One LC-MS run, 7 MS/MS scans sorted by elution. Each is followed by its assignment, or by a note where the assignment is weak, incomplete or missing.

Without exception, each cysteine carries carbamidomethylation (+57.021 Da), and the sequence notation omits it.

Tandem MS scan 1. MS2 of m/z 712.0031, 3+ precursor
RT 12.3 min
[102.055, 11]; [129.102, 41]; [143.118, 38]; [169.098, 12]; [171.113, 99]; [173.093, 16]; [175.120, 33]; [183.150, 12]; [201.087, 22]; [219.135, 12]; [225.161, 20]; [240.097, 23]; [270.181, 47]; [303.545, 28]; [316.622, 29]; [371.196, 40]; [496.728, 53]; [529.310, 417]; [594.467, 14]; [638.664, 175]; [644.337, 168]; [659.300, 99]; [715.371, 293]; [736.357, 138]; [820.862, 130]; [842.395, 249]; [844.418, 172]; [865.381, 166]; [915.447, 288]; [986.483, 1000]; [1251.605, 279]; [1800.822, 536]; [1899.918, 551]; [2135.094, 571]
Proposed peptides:
1. VAVAEEHM[Oxidation]HQAAEADSGLPR	99%
Mods: oxidation on M8 | Calculated monoisotopic mass: 2132.9909 Da | Precursor error: -1.6 ppm | Intensity explained: 64% | Backbone bonds with an ion: 11 of 19 | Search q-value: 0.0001 | Species: Chlamydomonas reinhardtii
Fragment annotation: 102.055 [immonium E]; 143.118 [a2]; 171.113 [b2]; 173.093 [internal AE-CO]; 175.120 [y1]; 201.087 [internal AE]; 270.181 [b3]; 529.310 [y5]; 644.337 [y6]; 715.371 [y7]; 736.357 [b7]; 844.418 [y8]; 865.381 [b8-H2O]; 915.447 [y9]; 986.483 [y10]; 1251.605 [y12]; 1800.822 [y17-CH4SO]

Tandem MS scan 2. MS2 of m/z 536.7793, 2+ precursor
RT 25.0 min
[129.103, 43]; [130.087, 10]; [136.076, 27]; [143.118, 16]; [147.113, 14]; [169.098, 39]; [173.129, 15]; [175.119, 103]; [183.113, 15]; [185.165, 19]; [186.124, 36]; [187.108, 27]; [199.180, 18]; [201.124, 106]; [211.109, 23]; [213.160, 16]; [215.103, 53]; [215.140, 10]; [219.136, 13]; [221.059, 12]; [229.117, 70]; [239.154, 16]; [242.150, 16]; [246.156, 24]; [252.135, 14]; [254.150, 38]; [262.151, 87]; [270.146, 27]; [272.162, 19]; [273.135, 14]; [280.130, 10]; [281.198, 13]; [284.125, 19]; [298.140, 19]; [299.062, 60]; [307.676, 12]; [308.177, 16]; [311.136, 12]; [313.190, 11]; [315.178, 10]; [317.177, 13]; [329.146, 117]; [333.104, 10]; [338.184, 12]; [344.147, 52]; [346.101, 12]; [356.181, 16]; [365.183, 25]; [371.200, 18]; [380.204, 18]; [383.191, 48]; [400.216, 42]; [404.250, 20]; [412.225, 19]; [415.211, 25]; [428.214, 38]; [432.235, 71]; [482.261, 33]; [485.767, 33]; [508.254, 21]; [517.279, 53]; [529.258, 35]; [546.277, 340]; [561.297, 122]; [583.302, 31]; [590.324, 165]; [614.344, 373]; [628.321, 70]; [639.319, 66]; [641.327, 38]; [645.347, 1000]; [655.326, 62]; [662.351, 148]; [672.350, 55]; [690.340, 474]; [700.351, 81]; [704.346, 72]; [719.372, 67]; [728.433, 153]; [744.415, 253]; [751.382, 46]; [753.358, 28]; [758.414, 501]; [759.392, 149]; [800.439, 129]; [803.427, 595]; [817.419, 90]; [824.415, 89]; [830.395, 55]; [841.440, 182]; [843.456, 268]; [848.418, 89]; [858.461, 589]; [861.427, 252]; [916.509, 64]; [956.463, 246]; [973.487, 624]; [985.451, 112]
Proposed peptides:
1. VDNVVNWAR	99%
Mods: none | Calculated monoisotopic mass: 1071.5461 Da | Precursor error: -2.0 ppm | Intensity explained: 41% | Backbone bonds with an ion: 8 of 8 | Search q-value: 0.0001 | Species: Chlamydomonas reinhardtii
Fragment annotation: 175.119 [y1]; 187.108 [a2]; 215.103 [b2]; 246.156 [y2]; 311.136 [b3-H2O]; 313.190 [internal NVV]; 329.146 [b3]; 400.216 [a4]; 415.211 [y3-NH3]; 428.214 [b4]; 432.235 [y3]; 546.277 [y4]; 628.321 [y5-NH3]; 641.327 [b6]; 645.347 [y5]; 744.415 [y6]; 841.440 [y7-NH3]; 858.461 [y7]; 956.463 [y8-NH3]; 973.487 [y8]

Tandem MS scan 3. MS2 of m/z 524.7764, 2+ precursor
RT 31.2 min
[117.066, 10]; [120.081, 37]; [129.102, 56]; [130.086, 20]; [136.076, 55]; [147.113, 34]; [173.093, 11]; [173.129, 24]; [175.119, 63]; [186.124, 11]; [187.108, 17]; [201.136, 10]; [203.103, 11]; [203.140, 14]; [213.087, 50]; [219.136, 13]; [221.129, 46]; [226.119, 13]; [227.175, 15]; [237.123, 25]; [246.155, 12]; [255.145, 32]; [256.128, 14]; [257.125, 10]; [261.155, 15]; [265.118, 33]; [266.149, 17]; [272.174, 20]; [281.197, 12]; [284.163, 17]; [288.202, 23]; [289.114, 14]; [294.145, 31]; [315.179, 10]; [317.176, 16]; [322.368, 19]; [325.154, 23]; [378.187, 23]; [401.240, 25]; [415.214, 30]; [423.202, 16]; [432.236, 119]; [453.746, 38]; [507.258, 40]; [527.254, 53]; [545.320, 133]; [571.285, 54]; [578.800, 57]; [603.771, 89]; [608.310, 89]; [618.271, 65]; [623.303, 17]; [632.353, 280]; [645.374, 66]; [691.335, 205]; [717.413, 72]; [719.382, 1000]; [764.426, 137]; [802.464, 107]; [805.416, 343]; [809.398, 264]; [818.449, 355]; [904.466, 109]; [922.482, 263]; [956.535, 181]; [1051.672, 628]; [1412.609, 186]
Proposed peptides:
1. ETVSSLWAR	99%
Mods: none | Calculated monoisotopic mass: 1047.5349 Da | Precursor error: +3.2 ppm | Intensity explained: 35% | Backbone bonds with an ion: 7 of 8 | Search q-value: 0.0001 | Species: Chlamydomonas reinhardtii
Fragment annotation: 175.119 [y1]; 203.103 [a2]; 213.087 [b2-H2O]; 246.155 [y2]; 415.214 [y3-NH3]; 432.236 [y3]; 545.320 [y4]; 632.353 [y5]; 719.382 [y6]; 818.449 [y7]

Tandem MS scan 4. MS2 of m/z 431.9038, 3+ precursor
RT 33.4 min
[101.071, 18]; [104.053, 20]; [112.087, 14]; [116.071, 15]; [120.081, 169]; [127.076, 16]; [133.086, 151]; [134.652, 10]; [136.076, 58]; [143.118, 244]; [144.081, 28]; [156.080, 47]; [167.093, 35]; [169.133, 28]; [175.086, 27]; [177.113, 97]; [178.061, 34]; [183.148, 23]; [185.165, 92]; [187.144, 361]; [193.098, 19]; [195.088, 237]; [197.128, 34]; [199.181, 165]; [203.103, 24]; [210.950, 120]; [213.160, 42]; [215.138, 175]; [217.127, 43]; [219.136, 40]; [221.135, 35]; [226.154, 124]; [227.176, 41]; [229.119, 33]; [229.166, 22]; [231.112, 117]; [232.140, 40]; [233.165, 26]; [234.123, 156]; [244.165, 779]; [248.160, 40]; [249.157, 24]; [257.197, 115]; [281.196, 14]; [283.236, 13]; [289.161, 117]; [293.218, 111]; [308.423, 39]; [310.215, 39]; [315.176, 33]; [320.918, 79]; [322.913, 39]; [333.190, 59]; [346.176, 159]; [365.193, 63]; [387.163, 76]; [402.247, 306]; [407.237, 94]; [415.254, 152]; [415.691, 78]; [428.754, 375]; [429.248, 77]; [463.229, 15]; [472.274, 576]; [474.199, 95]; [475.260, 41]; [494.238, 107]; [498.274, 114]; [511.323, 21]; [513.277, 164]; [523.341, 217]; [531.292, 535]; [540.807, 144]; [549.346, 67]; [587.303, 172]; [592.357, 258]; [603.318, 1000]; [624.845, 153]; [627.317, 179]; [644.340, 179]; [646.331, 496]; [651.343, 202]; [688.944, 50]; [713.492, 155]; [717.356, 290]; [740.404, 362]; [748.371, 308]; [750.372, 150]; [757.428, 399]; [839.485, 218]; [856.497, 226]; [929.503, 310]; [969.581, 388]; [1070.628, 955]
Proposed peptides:
1. GIGHVINMDLPK	90%
Mods: none | Calculated monoisotopic mass: 1292.6911 Da | Precursor error: -1.2 ppm | Intensity explained: 25% | Backbone bonds with an ion: 5 of 11 | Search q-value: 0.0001 | Species: Chlamydomonas reinhardtii
Fragment annotation: 104.053 [immonium M]; 143.118 [a2]; 226.154 [y2-H2O]; 244.165 [y2]; 365.193 [b4]; 407.237 [internal IGHV]; 472.274 [y4]; 474.199 [internal INMD]; 603.318 [y5]; 717.356 [y6]; 929.503 [y8]

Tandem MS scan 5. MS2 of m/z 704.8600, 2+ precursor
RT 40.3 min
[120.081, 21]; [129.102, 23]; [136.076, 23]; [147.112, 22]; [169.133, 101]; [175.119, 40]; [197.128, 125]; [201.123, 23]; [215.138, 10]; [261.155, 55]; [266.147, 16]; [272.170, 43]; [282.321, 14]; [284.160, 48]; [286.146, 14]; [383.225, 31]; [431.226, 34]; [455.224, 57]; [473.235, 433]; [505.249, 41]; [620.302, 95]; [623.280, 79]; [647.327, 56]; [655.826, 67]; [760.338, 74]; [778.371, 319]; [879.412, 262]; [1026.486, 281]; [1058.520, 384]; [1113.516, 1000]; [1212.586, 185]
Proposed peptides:
1. VPVSFTGTFPDGGK	99%
Mods: none | Calculated monoisotopic mass: 1407.7034 Da | Precursor error: +1.4 ppm | Intensity explained: 78% | Backbone bonds with an ion: 9 of 13 | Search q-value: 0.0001 | Species: Chlamydomonas reinhardtii
Fragment annotation: 120.081 [immonium F]; 129.102 [y1-H2O]; 147.112 [y1]; 169.133 [a2]; 197.128 [b2]; 261.155 [y3]; 266.147 [internal PVS-H2O]; 284.160 [internal PVS]; 383.225 [b4]; 431.226 [internal PVSF]; 455.224 [y5-H2O]; 473.235 [y5]; 620.302 [y6]; 778.371 [y8]; 879.412 [y9]; 1026.486 [y10]; 1113.516 [y11]; 1212.586 [y12]

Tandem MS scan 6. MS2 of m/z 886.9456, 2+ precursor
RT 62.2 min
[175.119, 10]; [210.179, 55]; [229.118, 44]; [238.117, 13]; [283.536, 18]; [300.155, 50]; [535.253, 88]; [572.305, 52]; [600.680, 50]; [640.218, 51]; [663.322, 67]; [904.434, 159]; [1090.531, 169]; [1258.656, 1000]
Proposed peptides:
1. LDAAGSPASVLQQLCDK	90%
Mods: only the fixed ones | Calculated monoisotopic mass: 1771.8774 Da | Precursor error: -0.5 ppm | Intensity explained: 71% | Backbone bonds with an ion: 5 of 16 | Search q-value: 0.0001 | Species: Chlamydomonas reinhardtii
Fragment annotation: 229.118 [b2]; 300.155 [b3]; 535.253 [y4]; 572.305 [y10-H2O++]; 663.322 [y5]; 1258.656 [y11]

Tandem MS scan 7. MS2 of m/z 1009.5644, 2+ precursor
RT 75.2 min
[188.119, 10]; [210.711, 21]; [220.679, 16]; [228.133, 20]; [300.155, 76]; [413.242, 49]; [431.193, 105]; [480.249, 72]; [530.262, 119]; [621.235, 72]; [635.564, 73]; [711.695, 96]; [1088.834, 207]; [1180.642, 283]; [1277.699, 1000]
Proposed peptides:
1. LGELLNTPPPGLDEAVAIAK	60%
Fragment annotation: 228.133 [internal LN]; 300.155 [b3]; 413.242 [b4]; 1180.642 [y12]; 1277.699 [y13]

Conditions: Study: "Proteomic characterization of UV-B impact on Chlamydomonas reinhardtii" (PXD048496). Sample organism: Chlamydomonas reinhardtii. Experimental condition: material: cells, membrane-enriched pellet; treatment: control (UV-B blocked); time: 16 h; medium: High Salt Medium. Digest: trypsin. The mass spectrometer was Q Exactive HF.